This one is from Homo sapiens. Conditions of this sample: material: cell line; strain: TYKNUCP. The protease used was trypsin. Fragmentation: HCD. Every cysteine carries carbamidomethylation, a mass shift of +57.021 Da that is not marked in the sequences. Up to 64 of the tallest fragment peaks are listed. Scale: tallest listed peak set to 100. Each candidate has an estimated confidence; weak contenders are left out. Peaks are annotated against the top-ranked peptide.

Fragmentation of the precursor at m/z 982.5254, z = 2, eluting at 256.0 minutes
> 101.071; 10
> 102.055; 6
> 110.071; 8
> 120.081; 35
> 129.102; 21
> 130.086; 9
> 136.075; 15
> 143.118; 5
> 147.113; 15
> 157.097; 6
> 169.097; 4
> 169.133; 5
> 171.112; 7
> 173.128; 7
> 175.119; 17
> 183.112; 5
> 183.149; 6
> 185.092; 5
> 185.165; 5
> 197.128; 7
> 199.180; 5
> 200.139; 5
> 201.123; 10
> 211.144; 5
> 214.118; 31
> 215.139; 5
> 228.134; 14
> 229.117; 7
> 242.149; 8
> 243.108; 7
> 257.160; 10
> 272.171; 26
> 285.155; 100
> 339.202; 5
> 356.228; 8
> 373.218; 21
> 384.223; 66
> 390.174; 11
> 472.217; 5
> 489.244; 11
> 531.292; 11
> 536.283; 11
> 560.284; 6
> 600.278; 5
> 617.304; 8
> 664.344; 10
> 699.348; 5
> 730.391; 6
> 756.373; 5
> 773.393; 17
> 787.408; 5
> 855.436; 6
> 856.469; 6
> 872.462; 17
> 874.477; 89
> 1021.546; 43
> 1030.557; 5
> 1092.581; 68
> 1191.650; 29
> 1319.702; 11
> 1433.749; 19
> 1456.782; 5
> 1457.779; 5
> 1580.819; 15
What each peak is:
| m/z | ion |
|---|---|
| 285.155 | b3 |
| 874.477 | y7 |
| 1092.581 | y9 |
| 384.223 | b4 |
| 1021.546 | y8 |
| 120.081 | immonium F |
| 214.118 | b2 |
| 1191.650 | y10 |
| 272.171 | y2 |
| 129.102 | a1 |
| 373.218 | y3 |
| 1433.749 | y12 |
| 773.393 | b7 |
| 175.119 | y1 |
| 872.462 | b8 |
| 136.075 | immonium Y |
| 1580.819 | y13 |
| 228.134 | internal-QV |
| 489.244 | internal-VFNQ |
| 1319.702 | y11 |
| 390.174 | internal-FNQ |
| 536.283 | y4 |
| 531.292 | b5 |
| 257.160 | a3 |
| 101.071 | immonium Q |
| 664.344 | y5 |
| 242.149 | internal-LQ |
| 356.228 | a4 |
| 243.108 | internal-NQ |
| 171.112 | internal-AV |
| 183.149 | internal-PL-CO |
| 856.469 | y7-H2O |
| 157.097 | b1 |
| 855.436 | b8-NH3 |
| 756.373 | b7-NH3 |
| 339.202 | internal-PLQ |
| 143.118 | internal-AV-CO |
| 211.144 | internal-PL |
| 200.139 | internal-QV-CO |
Suggested sequence: [+43.0058]-LGAVFNQVAFPLQYTPR
Confidence in the match: 99%
Mods: carbamylation on the N-terminus
Calculated mass: 1963.0316 Da
Mass error: +2.4 ppm
Share of listed intensity explained: 84%
Cleavages seen: 15 of 16
Protein match: Splicing factor 3B subunit 3 (SF3B3, Q15393)
Position in protein: 770-786
Measured neutral mass: 1963.036 Da
Order not fixed by the main ion series: P11-L12